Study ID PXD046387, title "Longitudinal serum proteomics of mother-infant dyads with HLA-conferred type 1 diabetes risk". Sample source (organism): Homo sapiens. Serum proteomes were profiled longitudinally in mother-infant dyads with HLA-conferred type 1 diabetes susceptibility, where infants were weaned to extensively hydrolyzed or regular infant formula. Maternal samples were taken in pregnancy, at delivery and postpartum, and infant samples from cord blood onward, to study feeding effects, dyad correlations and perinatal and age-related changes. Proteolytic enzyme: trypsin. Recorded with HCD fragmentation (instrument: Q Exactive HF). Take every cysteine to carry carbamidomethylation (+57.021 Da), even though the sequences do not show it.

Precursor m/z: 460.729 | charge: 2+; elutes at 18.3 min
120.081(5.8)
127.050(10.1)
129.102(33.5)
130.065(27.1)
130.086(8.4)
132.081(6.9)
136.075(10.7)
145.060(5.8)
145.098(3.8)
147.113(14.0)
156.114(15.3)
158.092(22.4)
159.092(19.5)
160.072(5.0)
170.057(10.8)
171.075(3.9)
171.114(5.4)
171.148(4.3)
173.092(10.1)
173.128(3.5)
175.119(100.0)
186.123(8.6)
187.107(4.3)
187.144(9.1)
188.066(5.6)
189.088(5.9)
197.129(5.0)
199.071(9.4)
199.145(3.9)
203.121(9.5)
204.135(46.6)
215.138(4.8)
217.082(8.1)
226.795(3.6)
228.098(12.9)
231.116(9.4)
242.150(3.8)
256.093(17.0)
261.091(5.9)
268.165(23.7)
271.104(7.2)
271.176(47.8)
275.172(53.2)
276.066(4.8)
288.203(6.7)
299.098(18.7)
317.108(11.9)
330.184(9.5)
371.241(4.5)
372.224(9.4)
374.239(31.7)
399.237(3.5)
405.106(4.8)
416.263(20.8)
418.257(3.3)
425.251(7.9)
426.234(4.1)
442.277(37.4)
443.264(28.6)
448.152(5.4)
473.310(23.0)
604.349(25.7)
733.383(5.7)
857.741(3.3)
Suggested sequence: [+43.0058]-GSEMVVAGK
Estimated confidence: 0.85
Alternative assignments: something else, 0.15
PTMs: carbamylation on the N-terminus
Matched intensity: 36%
Cleavages seen: 7 of 8
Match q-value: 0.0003
Observed mass: 919.443 Da
Stretches of unproven order: G1-S2
Peak annotations:
120.081(5.8) "n/a"
127.050(10.1) "n/a"
129.102(33.5) "y1-H2O"
130.065(27.1) "n/a"
130.086(8.4) "y1-NH3"
132.081(6.9) "n/a"
136.075(10.7) "n/a"
145.060(5.8) "n/a"
145.098(3.8) "n/a"
147.113(14.0) "y1"
156.114(15.3) "n/a"
158.092(22.4) "n/a"
159.092(19.5) "n/a"
160.072(5.0) "a2"
170.057(10.8) "b2-H2O"
171.075(3.9) "n/a"
171.114(5.4) "n/a"
171.148(4.3) "n/a"
173.092(10.1) "n/a"
173.128(3.5) "n/a"
175.119(100.0) "n/a"
186.123(8.6) "y2-H2O"
187.107(4.3) "y2-NH3"
187.144(9.1) "n/a"
188.066(5.6) "b2"
189.088(5.9) "n/a"
197.129(5.0) "n/a"
199.071(9.4) "n/a"
199.145(3.9) "n/a"
203.121(9.5) "n/a"
204.135(46.6) "y2"
215.138(4.8) "n/a"
217.082(8.1) "n/a"
226.795(3.6) "n/a"
228.098(12.9) "n/a"
231.116(9.4) "n/a"
242.150(3.8) "n/a"
256.093(17.0) "n/a"
261.091(5.9) "n/a"
268.165(23.7) "n/a"
271.104(7.2) "n/a"
271.176(47.8) "n/a"
275.172(53.2) "y3"
276.066(4.8) "n/a"
288.203(6.7) "n/a"
299.098(18.7) "b3-H2O"
317.108(11.9) "b3"
330.184(9.5) "internal MVV"
371.241(4.5) "n/a"
372.224(9.4) "n/a"
374.239(31.7) "y4"
399.237(3.5) "n/a"
405.106(4.8) "n/a"
416.263(20.8) "n/a"
418.257(3.3) "n/a"
425.251(7.9) "n/a"
426.234(4.1) "n/a"
442.277(37.4) "n/a"
443.264(28.6) "n/a"
448.152(5.4) "b4"
473.310(23.0) "y5"
604.349(25.7) "y6"
733.383(5.7) "y7"
857.741(3.3) "n/a"